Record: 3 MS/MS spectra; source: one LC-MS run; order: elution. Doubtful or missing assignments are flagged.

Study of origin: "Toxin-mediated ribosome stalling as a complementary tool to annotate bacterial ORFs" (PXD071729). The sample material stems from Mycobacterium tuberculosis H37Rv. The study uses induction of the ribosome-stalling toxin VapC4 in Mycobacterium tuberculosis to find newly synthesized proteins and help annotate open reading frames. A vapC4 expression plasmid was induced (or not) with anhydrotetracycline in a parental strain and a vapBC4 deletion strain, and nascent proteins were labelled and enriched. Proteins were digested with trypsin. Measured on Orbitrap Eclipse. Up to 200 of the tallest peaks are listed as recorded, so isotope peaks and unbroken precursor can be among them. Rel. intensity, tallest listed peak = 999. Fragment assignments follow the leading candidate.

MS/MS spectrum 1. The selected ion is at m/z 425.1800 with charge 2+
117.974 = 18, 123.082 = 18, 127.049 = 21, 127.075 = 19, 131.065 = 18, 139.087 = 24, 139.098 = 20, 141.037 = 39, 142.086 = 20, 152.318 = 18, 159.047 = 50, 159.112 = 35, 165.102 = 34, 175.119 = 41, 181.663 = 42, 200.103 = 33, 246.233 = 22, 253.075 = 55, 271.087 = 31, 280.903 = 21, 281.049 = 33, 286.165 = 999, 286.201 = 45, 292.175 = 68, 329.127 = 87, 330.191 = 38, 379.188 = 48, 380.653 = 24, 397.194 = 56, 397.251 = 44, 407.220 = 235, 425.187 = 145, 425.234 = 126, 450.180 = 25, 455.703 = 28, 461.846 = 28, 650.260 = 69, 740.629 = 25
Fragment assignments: y1 at 175.119; y3 at 450.180; y5 at 650.260; b2 at 200.103; y6-H2O²⁺ at 380.653
Proposed peptides:
1. AQAEC(+57.02)DR, probability 75%

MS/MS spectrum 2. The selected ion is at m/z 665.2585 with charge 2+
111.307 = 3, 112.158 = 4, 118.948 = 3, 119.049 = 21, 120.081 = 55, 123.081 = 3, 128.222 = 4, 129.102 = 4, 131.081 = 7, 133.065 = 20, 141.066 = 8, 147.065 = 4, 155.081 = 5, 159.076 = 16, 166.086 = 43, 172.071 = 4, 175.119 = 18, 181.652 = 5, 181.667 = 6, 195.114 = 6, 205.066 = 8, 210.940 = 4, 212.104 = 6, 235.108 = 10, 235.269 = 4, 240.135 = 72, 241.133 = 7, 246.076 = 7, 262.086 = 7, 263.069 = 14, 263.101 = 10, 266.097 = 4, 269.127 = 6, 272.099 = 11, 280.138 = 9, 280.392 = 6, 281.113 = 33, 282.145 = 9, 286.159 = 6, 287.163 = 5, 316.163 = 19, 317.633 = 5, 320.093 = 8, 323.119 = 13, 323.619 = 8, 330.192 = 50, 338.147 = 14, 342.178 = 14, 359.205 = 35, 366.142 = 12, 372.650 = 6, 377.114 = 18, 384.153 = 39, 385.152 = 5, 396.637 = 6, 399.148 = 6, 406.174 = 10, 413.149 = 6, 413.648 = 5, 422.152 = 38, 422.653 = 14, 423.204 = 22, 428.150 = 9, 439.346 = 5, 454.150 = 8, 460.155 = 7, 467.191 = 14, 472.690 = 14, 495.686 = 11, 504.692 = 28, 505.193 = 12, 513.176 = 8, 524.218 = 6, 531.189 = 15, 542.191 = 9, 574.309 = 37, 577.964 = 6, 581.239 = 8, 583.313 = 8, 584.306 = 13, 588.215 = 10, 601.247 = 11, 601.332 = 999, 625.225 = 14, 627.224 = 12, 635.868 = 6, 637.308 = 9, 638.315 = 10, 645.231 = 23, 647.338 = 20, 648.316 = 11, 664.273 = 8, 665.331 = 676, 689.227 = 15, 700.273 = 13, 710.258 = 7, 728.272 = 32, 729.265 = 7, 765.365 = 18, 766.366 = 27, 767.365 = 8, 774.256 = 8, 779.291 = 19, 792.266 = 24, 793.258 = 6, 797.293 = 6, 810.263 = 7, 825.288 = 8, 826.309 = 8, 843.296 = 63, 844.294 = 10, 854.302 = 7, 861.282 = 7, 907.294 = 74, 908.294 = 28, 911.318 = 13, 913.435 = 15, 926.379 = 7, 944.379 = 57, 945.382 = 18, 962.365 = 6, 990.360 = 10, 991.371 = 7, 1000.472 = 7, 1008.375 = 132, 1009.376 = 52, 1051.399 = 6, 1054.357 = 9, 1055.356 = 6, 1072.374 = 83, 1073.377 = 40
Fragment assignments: y1 at 166.086; y2 at 281.113; y3 at 428.150; y5 at 542.191; y6 at 689.227; y8 at 861.282; y11 at 1072.374; b2 at 159.076; y2-H2O at 263.101; y6-CH4SO at 625.225; y9-CH4SO at 854.302; y10-CH4SO at 911.318; y11-CH4SO at 1008.375; y11-H2O at 1054.357; b2-H2O at 141.066; b3-H2O at 240.135; a2 at 131.081; imm. F at 120.081; y11-CH4SO 13C at 1009.376; y11-H2O 13C at 1055.356; y11 13C at 1073.377
Proposed peptides:
1. ASVPGGGDM(+15.99)GGM(+15.99)DF, probability 90%

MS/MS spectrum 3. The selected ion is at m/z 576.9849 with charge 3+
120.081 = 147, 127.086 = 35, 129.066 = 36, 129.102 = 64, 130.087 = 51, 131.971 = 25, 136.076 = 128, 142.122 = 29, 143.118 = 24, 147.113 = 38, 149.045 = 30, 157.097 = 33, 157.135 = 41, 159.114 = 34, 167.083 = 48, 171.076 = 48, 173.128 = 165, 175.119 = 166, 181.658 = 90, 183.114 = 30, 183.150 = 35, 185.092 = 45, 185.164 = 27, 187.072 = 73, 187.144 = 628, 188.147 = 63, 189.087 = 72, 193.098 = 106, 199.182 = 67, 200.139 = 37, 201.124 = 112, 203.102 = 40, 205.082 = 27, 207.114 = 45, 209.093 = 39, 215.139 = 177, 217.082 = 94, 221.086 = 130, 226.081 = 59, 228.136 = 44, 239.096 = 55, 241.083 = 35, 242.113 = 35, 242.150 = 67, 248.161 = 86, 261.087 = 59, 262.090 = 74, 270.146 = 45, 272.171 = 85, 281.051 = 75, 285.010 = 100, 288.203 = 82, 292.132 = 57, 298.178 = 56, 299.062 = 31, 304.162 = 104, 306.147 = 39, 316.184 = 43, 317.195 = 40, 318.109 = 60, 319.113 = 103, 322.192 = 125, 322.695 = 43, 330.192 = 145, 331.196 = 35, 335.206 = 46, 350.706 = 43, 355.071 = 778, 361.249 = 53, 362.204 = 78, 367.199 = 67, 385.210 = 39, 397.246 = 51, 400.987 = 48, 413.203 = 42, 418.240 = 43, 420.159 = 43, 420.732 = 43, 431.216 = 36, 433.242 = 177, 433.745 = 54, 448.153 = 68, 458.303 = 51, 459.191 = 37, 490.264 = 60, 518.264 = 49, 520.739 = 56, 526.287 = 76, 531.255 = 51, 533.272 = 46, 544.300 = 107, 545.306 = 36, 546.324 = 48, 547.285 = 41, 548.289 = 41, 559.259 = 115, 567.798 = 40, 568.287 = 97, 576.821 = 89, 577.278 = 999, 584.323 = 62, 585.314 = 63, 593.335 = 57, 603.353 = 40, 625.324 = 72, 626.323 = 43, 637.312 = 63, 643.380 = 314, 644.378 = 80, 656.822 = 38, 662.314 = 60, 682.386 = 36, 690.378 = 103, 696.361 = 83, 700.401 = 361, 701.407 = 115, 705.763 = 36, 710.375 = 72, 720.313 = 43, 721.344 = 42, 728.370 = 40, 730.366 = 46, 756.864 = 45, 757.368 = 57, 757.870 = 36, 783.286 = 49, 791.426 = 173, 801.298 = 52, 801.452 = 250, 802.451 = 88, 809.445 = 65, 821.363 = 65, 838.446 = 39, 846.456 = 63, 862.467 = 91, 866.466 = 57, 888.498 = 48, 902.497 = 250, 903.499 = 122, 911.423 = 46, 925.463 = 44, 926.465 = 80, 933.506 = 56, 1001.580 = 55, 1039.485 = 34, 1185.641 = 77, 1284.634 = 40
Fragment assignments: y1 at 147.113; y4 at 362.204; y5 at 433.242; y6 at 546.324; y7 at 643.380; y7²⁺ at 322.192; y8 at 700.401; y8²⁺ at 350.706; y9 at 801.452; y10 at 902.497; y11 at 1001.580; y13 at 1185.641; y13²⁺ at 593.335; b2 at 215.139; b3 at 316.184; b5 at 544.300; y1-H2O at 129.102; y1-NH3 at 130.087; y2-H2O at 200.139; y2-NH3 at 201.124; y8-H2O at 682.386; y13-H2O²⁺ at 584.323; b3-H2O at 298.178; b4-H2O at 397.246; b5-H2O at 526.287; b7-H2O at 710.375; b8-H2O at 809.445; a2 at 187.144; int IAG at 242.150; int PSVT at 385.210; int VEPS at 413.203; a2 13C at 188.147; y7²⁺ 13C at 322.695; b5 13C at 545.306; y7 13C at 644.378; y8 13C at 701.407; y9 13C at 802.451; y10 13C at 903.499
Proposed peptides:
1. TITVEPSVTTGPIAGSAK, probability 99%